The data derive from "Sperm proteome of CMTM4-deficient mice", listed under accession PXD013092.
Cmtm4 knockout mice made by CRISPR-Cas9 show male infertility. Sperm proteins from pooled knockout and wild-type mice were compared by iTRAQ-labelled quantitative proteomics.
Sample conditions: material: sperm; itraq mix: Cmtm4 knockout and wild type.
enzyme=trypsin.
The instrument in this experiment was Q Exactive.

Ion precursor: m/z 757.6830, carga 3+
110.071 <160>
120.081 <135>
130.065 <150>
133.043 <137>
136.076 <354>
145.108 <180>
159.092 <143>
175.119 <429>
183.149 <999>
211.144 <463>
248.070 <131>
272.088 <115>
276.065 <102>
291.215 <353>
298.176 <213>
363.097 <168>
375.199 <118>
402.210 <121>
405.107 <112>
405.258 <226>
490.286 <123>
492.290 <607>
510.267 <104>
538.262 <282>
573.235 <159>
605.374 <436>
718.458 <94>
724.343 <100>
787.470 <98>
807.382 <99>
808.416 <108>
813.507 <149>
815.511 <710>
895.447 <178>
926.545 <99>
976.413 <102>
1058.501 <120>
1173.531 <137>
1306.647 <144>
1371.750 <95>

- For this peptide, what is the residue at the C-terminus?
  R, arginine.

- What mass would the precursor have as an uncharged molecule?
  A neutral mass of 2270.027 Da follows from (m/z − 1.00728) × 3.

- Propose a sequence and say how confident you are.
  (itraq4)-TEYWTC(cam)LDYSNMQLFR 0.99

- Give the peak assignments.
  120.081 = imm F | 133.043 = imm C(cam) | 136.076 = imm Y | 145.108 = intact tag | 159.092 = imm W | 175.119 = y1+ | 375.199 = b2+ | 510.267 = a3+ | 538.262 = b3+ | 724.343 = b4+ | 807.382 = b5-H2O+ | 808.416 = y6+ | 895.447 = y7+ | 1058.501 = y8+ | 1173.531 = y9+

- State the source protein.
  NADH dehydrogenase [ubiquinone] 1 alpha subcomplex subunit 8 (Ndufa8, Q9DCJ5), residues 83 to 98.